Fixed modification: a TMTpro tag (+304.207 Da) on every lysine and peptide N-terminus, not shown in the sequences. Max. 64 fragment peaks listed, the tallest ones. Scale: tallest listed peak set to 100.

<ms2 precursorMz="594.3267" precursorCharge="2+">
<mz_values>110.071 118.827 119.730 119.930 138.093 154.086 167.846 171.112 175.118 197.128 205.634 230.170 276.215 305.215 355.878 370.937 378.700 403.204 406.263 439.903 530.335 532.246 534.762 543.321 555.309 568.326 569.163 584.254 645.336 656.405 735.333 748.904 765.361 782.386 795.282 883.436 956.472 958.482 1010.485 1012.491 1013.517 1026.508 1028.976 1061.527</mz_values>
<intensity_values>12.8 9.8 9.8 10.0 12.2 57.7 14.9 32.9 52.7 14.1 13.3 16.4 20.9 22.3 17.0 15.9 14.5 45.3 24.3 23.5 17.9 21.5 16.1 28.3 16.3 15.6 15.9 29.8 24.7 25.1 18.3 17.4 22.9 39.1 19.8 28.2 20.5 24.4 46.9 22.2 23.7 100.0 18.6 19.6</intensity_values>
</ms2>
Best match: THLENNR [0.95]
Modified residues: only the fixed ones
Formula: C43[13C]7H83N15[15N]2O16
Calculated mass: 1186.6379 Da
Error: +0.8 ppm
Matched intensity: 30%
Order not shown by the fragments: none
Fragment matches:
110.071  immonium H
175.118  y1
305.215  whole tag
403.204  y3
406.263  b1
532.246  y4
543.321  b2
645.336  y5
656.405  b3
765.361  y6-NH3
782.386  y6

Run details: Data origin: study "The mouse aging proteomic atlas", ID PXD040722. organism=Mus musculus. Sample details: strain: C57BL/6J; genotype: wild type; mixed in run: ages 6, 15, 24 and 30 months. The proteins underwent trypsin digestion. The instrument was Orbitrap Fusion Lumos.